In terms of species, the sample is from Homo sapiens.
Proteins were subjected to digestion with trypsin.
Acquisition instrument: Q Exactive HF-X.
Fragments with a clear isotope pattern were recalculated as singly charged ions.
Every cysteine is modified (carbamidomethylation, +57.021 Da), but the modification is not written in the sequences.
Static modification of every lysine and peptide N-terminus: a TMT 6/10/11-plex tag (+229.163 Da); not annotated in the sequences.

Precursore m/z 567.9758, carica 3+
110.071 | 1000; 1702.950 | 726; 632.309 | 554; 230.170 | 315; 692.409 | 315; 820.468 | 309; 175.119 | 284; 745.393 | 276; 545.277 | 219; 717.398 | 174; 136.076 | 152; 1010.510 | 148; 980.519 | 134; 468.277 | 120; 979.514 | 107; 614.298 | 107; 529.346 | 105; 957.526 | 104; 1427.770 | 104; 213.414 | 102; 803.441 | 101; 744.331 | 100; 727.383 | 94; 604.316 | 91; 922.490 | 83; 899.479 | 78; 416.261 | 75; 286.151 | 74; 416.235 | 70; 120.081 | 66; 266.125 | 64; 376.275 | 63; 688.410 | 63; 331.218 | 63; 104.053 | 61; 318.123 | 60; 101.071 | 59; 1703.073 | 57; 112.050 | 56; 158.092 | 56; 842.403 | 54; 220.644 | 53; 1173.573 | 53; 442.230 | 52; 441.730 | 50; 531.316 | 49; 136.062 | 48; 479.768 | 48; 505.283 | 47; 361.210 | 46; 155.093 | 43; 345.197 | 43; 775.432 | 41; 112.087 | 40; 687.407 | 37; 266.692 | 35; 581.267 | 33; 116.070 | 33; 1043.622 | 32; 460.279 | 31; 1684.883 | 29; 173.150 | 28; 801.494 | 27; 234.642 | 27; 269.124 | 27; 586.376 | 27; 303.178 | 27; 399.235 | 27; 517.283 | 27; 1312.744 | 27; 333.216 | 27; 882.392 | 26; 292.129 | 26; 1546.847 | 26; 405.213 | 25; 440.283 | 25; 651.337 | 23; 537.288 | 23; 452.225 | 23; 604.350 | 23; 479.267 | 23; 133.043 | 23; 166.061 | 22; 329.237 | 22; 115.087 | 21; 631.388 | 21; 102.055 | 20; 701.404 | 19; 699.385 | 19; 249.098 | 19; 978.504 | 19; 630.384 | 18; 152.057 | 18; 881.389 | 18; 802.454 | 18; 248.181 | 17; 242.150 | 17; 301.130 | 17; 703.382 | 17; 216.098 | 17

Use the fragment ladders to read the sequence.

Neutral precursor mass: 1700.906 Da, from m/z 567.9758 at charge 3+.

y series (read from the C-terminus; start 19.018, water plus a proton):
y1 175.119: +156.101 = R
y2 303.178: +128.059 = Q
y3 416.261: +113.083 = L/I
y4 529.346: +113.085 = L/I
y5 692.409: +163.063 = Y
y6 820.468: +128.059 = Q
y7 957.526: +137.058 = H
From the last y ion to the whole peptide (MH+): 744.39 = a stretch of undetermined residues

Take a proton (1.007) as the start and read the b series from the N-terminus:
b1 345.197: +344.190 = D with the terminal +229.16
b2 416.235: +71.038 = A
b3 545.277: +129.042 = E
b4 632.309: +87.032 = S
b5 745.393: +113.084 = L/I
b7 1010.510: +265.117 = a gap that fits H + Q (order open)
b8 1173.573: +163.063 = Y

The matched peptide reads DAESIHQYLLQR and has a calculated mass of 1700.905 Da. Note that the steps do not separate L from I.

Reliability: 99%
Labelled peaks:
y1: 175.119
y2: 303.178
y3: 416.261
y4: 529.346
y5: 692.409
y6: 820.468
y7: 957.526
y7(2+): 479.267
b1: 345.197
b2: 416.235
b3: 545.277
b4: 632.309
b5: 745.393
b6(2+): 441.730
b7: 1010.510
b8: 1173.573
y1-NH3: 158.092
y2-NH3: 286.151
y3-NH3: 399.235
y6-NH3: 803.441
b4-H2O: 614.298
b5-H2O: 727.383
a3: 517.283
a4: 604.316
a5: 717.398
int. LQ: 242.150
int. HQ: 266.125
int. QY: 292.129
int. QYL: 405.213
immonium Q: 101.071
immonium E: 102.055
immonium H: 110.071
immonium R-NH3: 112.087
immonium Y: 136.076
cleaved tag: 230.170
b6(2+)+i: 442.230